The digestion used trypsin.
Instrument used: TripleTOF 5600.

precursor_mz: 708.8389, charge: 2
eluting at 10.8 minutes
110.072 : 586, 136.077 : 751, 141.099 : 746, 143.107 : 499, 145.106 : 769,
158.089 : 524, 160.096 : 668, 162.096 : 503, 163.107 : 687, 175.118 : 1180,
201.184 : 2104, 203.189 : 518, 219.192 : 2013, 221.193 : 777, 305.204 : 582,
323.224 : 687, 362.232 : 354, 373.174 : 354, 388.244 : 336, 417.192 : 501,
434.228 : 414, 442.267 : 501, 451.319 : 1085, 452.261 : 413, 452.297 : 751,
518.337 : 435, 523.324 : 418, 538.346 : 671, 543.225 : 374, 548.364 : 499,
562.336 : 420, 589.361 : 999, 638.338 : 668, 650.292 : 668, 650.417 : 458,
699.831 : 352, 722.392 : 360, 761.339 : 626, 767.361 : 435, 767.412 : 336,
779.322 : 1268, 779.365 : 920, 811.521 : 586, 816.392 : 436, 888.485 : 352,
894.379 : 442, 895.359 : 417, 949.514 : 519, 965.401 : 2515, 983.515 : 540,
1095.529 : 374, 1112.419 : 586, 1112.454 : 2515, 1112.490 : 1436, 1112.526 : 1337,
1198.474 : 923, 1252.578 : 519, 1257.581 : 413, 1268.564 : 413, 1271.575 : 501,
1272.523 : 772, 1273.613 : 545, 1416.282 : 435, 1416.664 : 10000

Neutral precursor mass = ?
The neutral mass is 1415.663 Da, from (m/z − 1.00728) × 2.

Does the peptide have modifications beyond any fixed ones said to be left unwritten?
Yes, it carries an iTRAQ 8-plex tag on the N-terminus.

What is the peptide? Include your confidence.
[iTRAQ8plex]-FADESEQMR (near certain)

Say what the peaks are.
y1-NH3 at 158.089, y1 at 175.118, y3-NH3 at 417.192, b2 at 523.324, b3 at 638.338, y5 at 650.292, prec-H2O^2+ at 699.831, y6-H2O at 761.339, y6 at 779.322, y7 at 894.379, y8 at 965.401, prec at 1416.664

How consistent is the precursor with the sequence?
Computed m/z 708.8402, giving -1.8 ppm error.

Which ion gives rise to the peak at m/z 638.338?
m/z 638.338 is b3: the first 3 residues (FAD), charge 1+.

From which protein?
RRM domain-containing protein (Ahy_B04g069425, A0A444ZCM0), residues 215 to 223 (other genes whose proteins hold it: 1).